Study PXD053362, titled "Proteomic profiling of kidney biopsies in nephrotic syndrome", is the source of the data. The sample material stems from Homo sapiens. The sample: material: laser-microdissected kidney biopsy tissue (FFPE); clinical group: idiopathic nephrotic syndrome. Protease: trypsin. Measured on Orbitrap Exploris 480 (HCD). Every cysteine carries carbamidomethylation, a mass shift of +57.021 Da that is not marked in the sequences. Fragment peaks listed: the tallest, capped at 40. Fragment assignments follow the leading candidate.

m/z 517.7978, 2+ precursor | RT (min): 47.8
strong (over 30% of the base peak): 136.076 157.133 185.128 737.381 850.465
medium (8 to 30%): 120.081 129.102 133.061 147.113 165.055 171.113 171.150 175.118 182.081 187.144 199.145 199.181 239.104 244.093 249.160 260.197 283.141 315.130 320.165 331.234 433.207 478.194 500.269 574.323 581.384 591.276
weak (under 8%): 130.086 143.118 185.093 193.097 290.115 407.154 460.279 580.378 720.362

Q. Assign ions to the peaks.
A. 147.113 = y1, 260.197 = y2, 331.234 = y3, 460.279 = y4, 574.323 = y5, 737.381 = y6, 850.465 = y7, 185.128 = b2, 129.102 = y1-H2O, 130.086 = y1-NH3, 720.362 = y6-NH3, 157.133 = a2, 244.093 = internal NE, 315.130 = internal NEA, 407.154 = internal YNE, 478.194 = internal YNEA, 136.076 = immonium Y

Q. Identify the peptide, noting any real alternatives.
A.
- ALIYNEALK: 99%

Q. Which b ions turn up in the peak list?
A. b2.